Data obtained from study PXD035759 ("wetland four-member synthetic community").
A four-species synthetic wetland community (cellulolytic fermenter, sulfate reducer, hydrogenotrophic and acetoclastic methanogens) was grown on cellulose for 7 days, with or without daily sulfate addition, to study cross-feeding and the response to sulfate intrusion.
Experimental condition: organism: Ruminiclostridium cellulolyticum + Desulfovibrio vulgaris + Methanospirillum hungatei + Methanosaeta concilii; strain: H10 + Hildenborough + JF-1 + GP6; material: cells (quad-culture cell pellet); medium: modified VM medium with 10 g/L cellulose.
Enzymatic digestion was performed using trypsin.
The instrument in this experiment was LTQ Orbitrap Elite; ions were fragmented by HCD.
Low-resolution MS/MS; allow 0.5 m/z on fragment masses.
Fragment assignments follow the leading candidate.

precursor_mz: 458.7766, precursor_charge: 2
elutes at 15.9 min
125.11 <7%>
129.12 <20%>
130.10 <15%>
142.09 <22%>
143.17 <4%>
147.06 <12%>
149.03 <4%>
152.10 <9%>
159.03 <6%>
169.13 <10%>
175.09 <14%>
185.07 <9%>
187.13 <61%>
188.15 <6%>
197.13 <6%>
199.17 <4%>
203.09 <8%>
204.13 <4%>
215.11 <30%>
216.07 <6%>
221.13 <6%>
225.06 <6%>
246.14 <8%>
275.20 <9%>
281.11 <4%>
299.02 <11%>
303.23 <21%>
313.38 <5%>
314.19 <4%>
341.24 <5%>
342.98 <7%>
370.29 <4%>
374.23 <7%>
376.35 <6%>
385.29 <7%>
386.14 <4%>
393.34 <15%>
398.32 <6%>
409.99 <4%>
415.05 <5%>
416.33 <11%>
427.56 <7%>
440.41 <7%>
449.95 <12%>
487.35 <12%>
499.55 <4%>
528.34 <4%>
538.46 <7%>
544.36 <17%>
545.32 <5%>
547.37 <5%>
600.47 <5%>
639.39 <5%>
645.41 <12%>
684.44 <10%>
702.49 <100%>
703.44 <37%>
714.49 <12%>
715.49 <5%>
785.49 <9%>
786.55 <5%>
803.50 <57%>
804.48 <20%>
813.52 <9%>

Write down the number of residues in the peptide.
It contains 10 residues.

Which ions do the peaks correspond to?
147.06 is y1+ +K; 246.14 is y2+ +V; 303.23 is y3+ +G; 416.33 is y4+ +I; 487.35 is y5+ +A; 544.36 is y6+ +G; 645.41 is y7+ +T; 702.49 is y8+ +G; 803.50 is y9+ +T; 215.11 is b2+ +LT; 129.12 is y1-H2O+; 398.32 is y4-H2O+; 684.44 is y8-H2O+; 785.49 is y9-H2O+; 197.13 is b2-H2O+; 187.13 is a2+; 449.95 is precursor-H2O++; 545.32 is y6+ 13C; 703.44 is y8+ 13C; 804.48 is y9+ 13C

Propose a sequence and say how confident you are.
LTGTGAIGVK - 99%

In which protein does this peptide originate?
Probable pectate lyase C (Ccel_2243, B8I4T1, Ruminiclostridium cellulolyticum), residues 89 to 98.

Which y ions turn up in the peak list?
y1, y2, y3, y4, y5, y6, y7, y8 and y9.